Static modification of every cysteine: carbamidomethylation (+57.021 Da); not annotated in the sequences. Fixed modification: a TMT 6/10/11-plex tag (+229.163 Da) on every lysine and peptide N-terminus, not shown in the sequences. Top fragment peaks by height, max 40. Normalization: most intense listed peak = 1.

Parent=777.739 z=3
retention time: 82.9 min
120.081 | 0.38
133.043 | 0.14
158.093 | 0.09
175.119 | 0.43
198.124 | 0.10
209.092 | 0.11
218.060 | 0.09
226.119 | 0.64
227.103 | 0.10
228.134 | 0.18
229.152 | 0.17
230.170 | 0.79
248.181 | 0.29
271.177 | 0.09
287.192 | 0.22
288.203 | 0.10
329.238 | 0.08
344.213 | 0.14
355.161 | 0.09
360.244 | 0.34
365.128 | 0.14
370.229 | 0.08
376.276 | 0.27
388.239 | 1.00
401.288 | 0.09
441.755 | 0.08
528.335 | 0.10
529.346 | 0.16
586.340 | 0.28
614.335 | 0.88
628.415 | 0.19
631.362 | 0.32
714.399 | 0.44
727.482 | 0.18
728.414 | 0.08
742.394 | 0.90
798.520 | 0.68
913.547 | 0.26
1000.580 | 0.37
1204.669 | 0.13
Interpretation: GTPEQPQCGFSN[+0.9840]AVVQILR
Estimated probability: 99%
Not ruled out: none
Chemical formula: C98[13C]4H164N27[15N]O32S
Theoretical neutral mass: 2330.1892 Da
Cleavages seen: 14 of 18
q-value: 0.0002
Taxon: Mus musculus
Neutral mass: 2330.195 Da
Peak labels: 120.081: imm. F, 133.043: imm. C(cam), 158.093: y1-NH3+, 175.119: y1+, 198.124: internal QP-CO, 209.092: internal PE-H2O, 218.060: internal CG, 226.119: internal QP, 227.103: internal PE, 228.134: internal VQ, 230.170: cleaved tag, 271.177: y2-NH3+, 287.192: b1+, 288.203: y2+, 355.161: internal PEQ, 360.244: a2+, 365.128: internal CGF, 370.229: b2-H2O+, 388.239: b2+, 401.288: y3+, 529.346: y4+, 586.340: a4+, 614.335: b4+, 628.415: y5+, 714.399: a5+, 727.482: y6+, 742.394: b5+, 798.520: y7+, 913.547: y8+, 1000.580: y9+, 1204.669: y11+

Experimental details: The sample derives from Mus musculus. The sample: material: liver. The protease used was trypsin. The mass spectrometer used for acquisition was Q Exactive HF.